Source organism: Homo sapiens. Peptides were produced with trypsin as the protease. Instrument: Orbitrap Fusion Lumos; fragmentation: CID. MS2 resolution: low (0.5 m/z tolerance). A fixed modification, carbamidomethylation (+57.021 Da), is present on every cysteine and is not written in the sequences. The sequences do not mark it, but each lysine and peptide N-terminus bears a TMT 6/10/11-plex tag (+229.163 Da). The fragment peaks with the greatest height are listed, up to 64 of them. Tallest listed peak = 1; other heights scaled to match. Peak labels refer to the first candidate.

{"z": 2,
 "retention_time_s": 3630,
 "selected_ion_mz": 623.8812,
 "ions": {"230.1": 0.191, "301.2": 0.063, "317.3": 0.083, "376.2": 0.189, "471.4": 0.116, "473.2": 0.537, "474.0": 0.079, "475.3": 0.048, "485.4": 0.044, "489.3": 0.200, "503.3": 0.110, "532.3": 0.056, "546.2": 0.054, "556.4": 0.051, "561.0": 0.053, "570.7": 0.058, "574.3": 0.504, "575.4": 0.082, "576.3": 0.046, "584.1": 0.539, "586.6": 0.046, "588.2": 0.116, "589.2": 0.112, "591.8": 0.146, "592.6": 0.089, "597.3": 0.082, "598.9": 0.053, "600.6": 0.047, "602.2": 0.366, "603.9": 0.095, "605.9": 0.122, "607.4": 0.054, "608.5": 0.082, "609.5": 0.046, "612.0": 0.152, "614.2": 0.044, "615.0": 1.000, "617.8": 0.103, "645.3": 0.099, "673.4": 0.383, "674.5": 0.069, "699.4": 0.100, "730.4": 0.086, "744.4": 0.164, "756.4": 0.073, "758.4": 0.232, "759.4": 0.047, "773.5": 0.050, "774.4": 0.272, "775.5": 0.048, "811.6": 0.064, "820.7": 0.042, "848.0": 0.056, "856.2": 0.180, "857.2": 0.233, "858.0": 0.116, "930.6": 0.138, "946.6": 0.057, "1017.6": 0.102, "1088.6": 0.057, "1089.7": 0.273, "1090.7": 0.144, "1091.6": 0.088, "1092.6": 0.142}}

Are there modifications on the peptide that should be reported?
None.

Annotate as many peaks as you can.
376.2 [y1 +K]; 473.2 [y2 +P]; 574.3 [y3 +T]; 744.4 [y5 +AV]; 930.6 [y6 +W]; 317.3 [b1 +S]; 503.3 [b2 +W]; 774.4 [b5 +AVT]; 485.4 [b2-18]; 756.4 [b5-18]; 475.3 [a2]; 546.2 [a3]; 645.3 [a4]; 673.4 [y4 or b4]; 615.0 [p-18(2+)]; 575.4 [y3 13C]; 775.5 [b5 13C]

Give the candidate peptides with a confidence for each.
SWAVTPK, confident

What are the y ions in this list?
y1, y2, y3, y5 and y6.

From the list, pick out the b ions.
b1, b2 and b5.

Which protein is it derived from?
Alpha-2-macroglobulin (A2M, P01023), residues 857 to 863; it is shared, with other genes numbering 2.